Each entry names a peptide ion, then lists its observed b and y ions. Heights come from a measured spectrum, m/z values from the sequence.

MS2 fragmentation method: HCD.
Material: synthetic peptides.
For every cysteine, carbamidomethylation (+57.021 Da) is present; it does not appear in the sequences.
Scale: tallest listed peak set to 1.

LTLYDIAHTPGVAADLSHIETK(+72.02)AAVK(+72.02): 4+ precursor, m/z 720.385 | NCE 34
BEGIN PEAKS
peak_mz: 110.071 y: 0.445 assignment: y1^2
peak_mz: 215.139 y: 0.773 assignment: b2
peak_mz: 328.223 y: 0.035 assignment: b3
peak_mz: 570.817 y: 0.321 assignment: y9^2
peak_mz: 606.313 y: 0.033 assignment: b5
peak_mz: 614.333 y: 0.142 assignment: y10^2
peak_mz: 617.667 y: 0.100 assignment: y17^3
peak_mz: 641.346 y: 0.049 assignment: b12^2
peak_mz: 670.875 y: 0.114 assignment: y11^2
peak_mz: 697.036 y: 0.055 assignment: y19^3
peak_mz: 728.388 y: 0.207 assignment: y12^2
peak_mz: 758.409 y: 0.048 assignment: y21^3
peak_mz: 763.907 y: 0.110 assignment: y13^2
peak_mz: 769.896 y: 0.048 assignment: b15^2
peak_mz: 796.752 y: 0.186 assignment: y22^3
peak_mz: 799.425 y: 0.268 assignment: y14^2
peak_mz: 848.959 y: 0.073 assignment: y15^2
peak_mz: 851.106 y: 0.219 assignment: y23^3
peak_mz: 877.470 y: 0.191 assignment: y16^2
peak_mz: 888.801 y: 0.203 assignment: y24^3
peak_mz: 890.483 y: 0.513 assignment: y7
peak_mz: 922.483 y: 0.175 assignment: y25^3
peak_mz: 925.997 y: 1.000 assignment: y17^2
peak_mz: 927.493 y: 0.313 assignment: b8
peak_mz: 976.520 y: 0.339 assignment: y18^2
peak_mz: 1003.567 y: 0.485 assignment: y8
peak_mz: 1045.050 y: 0.173 assignment: y19^2
peak_mz: 1080.568 y: 0.117 assignment: y20^2
peak_mz: 1140.626 y: 0.271 assignment: y9
peak_mz: 1210.129 y: 0.064 assignment: b22^2
peak_mz: 1227.658 y: 0.314 assignment: y10
peak_mz: 1340.742 y: 0.070 assignment: y11
peak_mz: 1455.769 y: 0.089 assignment: y12
peak_mz: 1526.806 y: 0.099 assignment: y13
peak_mz: 1597.843 y: 0.085 assignment: y14
peak_mz: 1850.986 y: 0.082 assignment: y17
END PEAKS

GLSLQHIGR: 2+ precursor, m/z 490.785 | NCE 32
BEGIN PEAKS
peak_mz: 171.113 y: 0.736 assignment: b2
peak_mz: 175.119 y: 0.367 assignment: y1
peak_mz: 232.140 y: 0.180 assignment: y2
peak_mz: 241.645 y: 0.231 assignment: y4^2
peak_mz: 258.145 y: 0.631 assignment: b3
peak_mz: 345.224 y: 0.184 assignment: y3
peak_mz: 362.217 y: 0.116 assignment: y6^2
peak_mz: 371.229 y: 0.021 assignment: b4
peak_mz: 405.733 y: 0.325 assignment: y7^2
peak_mz: 462.275 y: 0.049 assignment: y8^2
peak_mz: 482.283 y: 1.000 assignment: y4
peak_mz: 610.342 y: 0.551 assignment: y5
peak_mz: 723.426 y: 0.237 assignment: y6
peak_mz: 749.430 y: 0.115 assignment: b7
peak_mz: 810.458 y: 0.484 assignment: y7
END PEAKS

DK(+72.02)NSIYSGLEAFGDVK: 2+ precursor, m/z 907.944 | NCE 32
BEGIN PEAKS
peak_mz: 147.113 y: 0.199 assignment: y1
peak_mz: 246.181 y: 0.225 assignment: y2
peak_mz: 316.150 y: 1.000 assignment: b2
peak_mz: 361.208 y: 0.085 assignment: y3
peak_mz: 418.230 y: 0.199 assignment: y4
peak_mz: 430.193 y: 0.445 assignment: b3
peak_mz: 468.245 y: 0.037 assignment: y9^2
peak_mz: 517.225 y: 0.405 assignment: b4
peak_mz: 565.298 y: 0.305 assignment: y5
peak_mz: 593.293 y: 0.020 assignment: y11^2
peak_mz: 630.309 y: 0.095 assignment: b5
peak_mz: 636.335 y: 0.451 assignment: y6
peak_mz: 693.351 y: 0.063 assignment: y13^2
peak_mz: 750.372 y: 0.043 assignment: y14^2
peak_mz: 765.378 y: 0.184 assignment: y7
peak_mz: 785.357 y: 0.042 assignment: b14^2
peak_mz: 834.891 y: 0.057 assignment: b15^2
peak_mz: 878.462 y: 0.107 assignment: y8
peak_mz: 935.483 y: 0.357 assignment: y9
peak_mz: 1022.515 y: 0.467 assignment: y10
peak_mz: 1185.579 y: 0.796 assignment: y11
peak_mz: 1298.663 y: 0.223 assignment: y12
peak_mz: 1385.695 y: 0.134 assignment: y13
peak_mz: 1499.738 y: 0.116 assignment: y14
END PEAKS

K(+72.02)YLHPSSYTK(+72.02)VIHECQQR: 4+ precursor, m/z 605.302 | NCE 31
BEGIN PEAKS
peak_mz: 175.119 y: 0.546 assignment: y1
peak_mz: 239.139 y: 0.010 assignment: b3^2
peak_mz: 303.178 y: 0.080 assignment: y2
peak_mz: 307.668 y: 0.135 assignment: b4^2
peak_mz: 324.156 y: 0.007 assignment: y7^3
peak_mz: 356.195 y: 0.110 assignment: b5^2
peak_mz: 364.187 y: 0.675 assignment: b2
peak_mz: 383.857 y: 0.008 assignment: b9^3
peak_mz: 399.711 y: 0.237 assignment: b6^2
peak_mz: 431.236 y: 0.130 assignment: y3
peak_mz: 443.227 y: 0.189 assignment: b7^2
peak_mz: 450.563 y: 0.015 assignment: b10^3
peak_mz: 477.271 y: 0.580 assignment: b3
peak_mz: 521.280 y: 0.004 assignment: b12^3
peak_mz: 566.966 y: 0.024 assignment: b13^3
peak_mz: 575.282 y: 0.127 assignment: b9^2
peak_mz: 609.981 y: 0.024 assignment: b14^3
peak_mz: 614.330 y: 1.000 assignment: b4
peak_mz: 647.979 y: 0.041 assignment: y15^3
peak_mz: 675.340 y: 0.078 assignment: b10^2
peak_mz: 711.382 y: 0.072 assignment: b5
peak_mz: 724.875 y: 0.019 assignment: b11^2
peak_mz: 740.029 y: 0.005 assignment: y17^3
peak_mz: 781.417 y: 0.237 assignment: b12^2
peak_mz: 798.414 y: 0.092 assignment: b6
peak_mz: 810.894 y: 0.176 assignment: y12^2
peak_mz: 854.410 y: 0.012 assignment: y13^2
peak_mz: 885.446 y: 0.135 assignment: b7
peak_mz: 914.467 y: 0.003 assignment: b14^2
peak_mz: 1028.007 y: 0.009 assignment: y16^2
peak_mz: 1048.510 y: 0.060 assignment: b8
peak_mz: 1149.557 y: 0.067 assignment: b9
peak_mz: 1349.674 y: 0.005 assignment: b10
peak_mz: 1561.826 y: 0.008 assignment: b12
END PEAKS

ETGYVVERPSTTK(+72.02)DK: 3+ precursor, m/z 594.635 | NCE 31
BEGIN PEAKS
peak_mz: 147.113 y: 0.304 assignment: y1
peak_mz: 231.098 y: 0.168 assignment: b2
peak_mz: 262.140 y: 0.106 assignment: y2
peak_mz: 288.119 y: 0.042 assignment: b3
peak_mz: 451.182 y: 0.008 assignment: b4
peak_mz: 502.772 y: 0.136 assignment: y8^2
peak_mz: 567.293 y: 0.279 assignment: y9^2
peak_mz: 616.828 y: 0.918 assignment: y10^2
peak_mz: 649.319 y: 0.002 assignment: b6
peak_mz: 664.351 y: 0.009 assignment: y5
peak_mz: 666.362 y: 1.000 assignment: y11^2
peak_mz: 747.894 y: 0.132 assignment: y12^2
peak_mz: 776.404 y: 0.534 assignment: y13^2
peak_mz: 826.928 y: 0.012 assignment: y14^2
peak_mz: 848.436 y: 0.069 assignment: y7
peak_mz: 934.463 y: 0.007 assignment: b8
peak_mz: 1133.580 y: 0.008 assignment: y9
peak_mz: 1232.648 y: 0.019 assignment: y10
peak_mz: 1331.717 y: 0.004 assignment: y11
END PEAKS

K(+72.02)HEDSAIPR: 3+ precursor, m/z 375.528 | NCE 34
BEGIN PEAKS
peak_mz: 136.589 y: 0.044 assignment: y2^2
peak_mz: 175.119 y: 0.933 assignment: y1
peak_mz: 272.166 y: 1.000 assignment: y5^2
peak_mz: 272.172 y: 1.000 assignment: y2
peak_mz: 291.630 y: 0.030 assignment: b4^2
peak_mz: 338.182 y: 0.469 assignment: b2
peak_mz: 385.256 y: 0.187 assignment: y3
peak_mz: 456.293 y: 0.093 assignment: y4
peak_mz: 467.225 y: 0.089 assignment: b3
peak_mz: 543.325 y: 0.019 assignment: y5
peak_mz: 582.252 y: 0.073 assignment: b4
peak_mz: 669.284 y: 0.098 assignment: b5
peak_mz: 740.321 y: 0.093 assignment: b6
END PEAKS

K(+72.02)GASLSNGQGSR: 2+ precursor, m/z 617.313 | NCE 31
BEGIN PEAKS
peak_mz: 175.119 y: 0.992 assignment: y1
peak_mz: 258.145 y: 0.755 assignment: b2
peak_mz: 262.151 y: 0.071 assignment: y2
peak_mz: 319.172 y: 0.156 assignment: y3
peak_mz: 329.182 y: 0.991 assignment: b3
peak_mz: 409.709 y: 0.027 assignment: y8^2
peak_mz: 416.214 y: 0.197 assignment: b4
peak_mz: 447.231 y: 0.070 assignment: y4
peak_mz: 504.252 y: 0.285 assignment: y5
peak_mz: 517.255 y: 0.005 assignment: y11^2
peak_mz: 529.298 y: 0.060 assignment: b5
peak_mz: 530.257 y: 0.153 assignment: b11^2
peak_mz: 705.327 y: 1.000 assignment: y7
peak_mz: 730.373 y: 0.017 assignment: b7
peak_mz: 818.411 y: 0.349 assignment: y8
peak_mz: 905.444 y: 0.567 assignment: y9
peak_mz: 915.453 y: 0.008 assignment: b9
peak_mz: 976.481 y: 0.723 assignment: y10
peak_mz: 1033.502 y: 0.584 assignment: y11
END PEAKS

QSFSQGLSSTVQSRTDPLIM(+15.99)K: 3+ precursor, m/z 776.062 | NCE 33
BEGIN PEAKS
peak_mz: 147.113 y: 0.069 assignment: y1
peak_mz: 216.098 y: 0.045 assignment: b2
peak_mz: 294.148 y: 0.022 assignment: y2
peak_mz: 363.166 y: 0.183 assignment: b3
peak_mz: 450.198 y: 0.074 assignment: b4
peak_mz: 578.257 y: 0.130 assignment: b5
peak_mz: 874.964 y: 0.110 assignment: y16^2
peak_mz: 938.993 y: 0.491 assignment: y17^2
peak_mz: 960.477 y: 0.079 assignment: b18^2
peak_mz: 982.510 y: 1.000 assignment: y18^2
END PEAKS

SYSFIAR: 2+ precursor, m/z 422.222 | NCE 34
BEGIN PEAKS
peak_mz: 175.119 y: 0.353 assignment: y1
peak_mz: 246.156 y: 0.092 assignment: y2
peak_mz: 251.103 y: 0.108 assignment: b2
peak_mz: 338.135 y: 0.015 assignment: b3
peak_mz: 359.240 y: 0.160 assignment: y3
peak_mz: 506.309 y: 0.191 assignment: y4
peak_mz: 593.341 y: 1.000 assignment: y5
peak_mz: 756.404 y: 0.024 assignment: y6
END PEAKS